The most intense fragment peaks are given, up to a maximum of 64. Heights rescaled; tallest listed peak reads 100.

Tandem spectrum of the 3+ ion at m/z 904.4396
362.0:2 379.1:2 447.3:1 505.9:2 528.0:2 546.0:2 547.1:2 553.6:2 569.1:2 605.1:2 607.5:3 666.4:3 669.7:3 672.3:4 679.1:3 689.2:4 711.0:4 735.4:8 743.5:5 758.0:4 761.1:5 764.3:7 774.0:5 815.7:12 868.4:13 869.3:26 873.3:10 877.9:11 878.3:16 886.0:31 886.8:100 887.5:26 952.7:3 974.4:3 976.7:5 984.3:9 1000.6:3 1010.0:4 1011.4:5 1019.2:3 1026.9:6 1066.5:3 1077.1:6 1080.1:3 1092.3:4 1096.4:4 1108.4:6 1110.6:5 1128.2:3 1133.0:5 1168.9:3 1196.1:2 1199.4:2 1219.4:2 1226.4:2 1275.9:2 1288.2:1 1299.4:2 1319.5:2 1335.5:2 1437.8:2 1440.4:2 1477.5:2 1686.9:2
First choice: GYPEVFAPIVQMWVFEEEINGEK [0.90]
Chemical formula: C127H183N27O37S | Theoretical neutral mass: 2710.2989 Da | Intensity explained: 10% | Cleavages seen: 4 of 22 | Protein: Glycerol-3-phosphate dehydrogenase [NAD(+)] 1 (GPD1, Q00055) | Residues: 59-81 | Organism: Saccharomyces cerevisiae | Neutral mass: 2710.297 Da
Labelled peaks:
362.0 2 ?
379.1 2 ?
447.3 1 ?
505.9 2 ?
528.0 2 ?
546.0 2 ?
547.1 2 ?
553.6 2 ?
569.1 2 ?
605.1 2 ?
607.5 3 ?
666.4 3 ?
669.7 3 ?
672.3 4 y6-NH3
679.1 3 ?
689.2 4 y6
711.0 4 ?
735.4 8 ?
743.5 5 ?
758.0 4 ?
761.1 5 ?
764.3 7 b7
774.0 5 ?
815.7 12 ?
868.4 13 ?
869.3 26 y14++
873.3 10 ?
877.9 11 ?
878.3 16 ?
886.0 31 ?
886.8 100 ?
887.5 26 ?
952.7 3 ?
974.4 3 ?
976.7 5 ?
984.3 9 ?
1000.6 3 ?
1010.0 4 y17++
1011.4 5 ?
1019.2 3 ?
1026.9 6 ?
1066.5 3 ?
1077.1 6 ?
1080.1 3 ?
1092.3 4 ?
1096.4 4 ?
1108.4 6 ?
1110.6 5 ?
1128.2 3 ?
1133.0 5 ?
1168.9 3 ?
1196.1 2 ?
1199.4 2 ?
1219.4 2 ?
1226.4 2 ?
1275.9 2 ?
1288.2 1 ?
1299.4 2 ?
1319.5 2 ?
1335.5 2 ?
1437.8 2 ?
1440.4 2 ?
1477.5 2 ?
1686.9 2 ?

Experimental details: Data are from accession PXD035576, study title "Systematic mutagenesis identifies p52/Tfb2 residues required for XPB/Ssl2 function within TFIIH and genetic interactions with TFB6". The biological material was derived from Saccharomyces cerevisiae. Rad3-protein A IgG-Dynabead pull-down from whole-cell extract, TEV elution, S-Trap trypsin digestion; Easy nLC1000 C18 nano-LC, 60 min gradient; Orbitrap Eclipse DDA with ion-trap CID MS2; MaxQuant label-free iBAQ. Sample details: material: Rad3-protein A immunoprecipitate (TFIIH) from whole-cell extract; medium: CSM minus leucine; extract: IgG pull-down, TEV elution, trypsin digest. Digestion: trypsin. Mass spectrometer: Orbitrap Eclipse. Expect fragment mass errors of up to 0.5 m/z.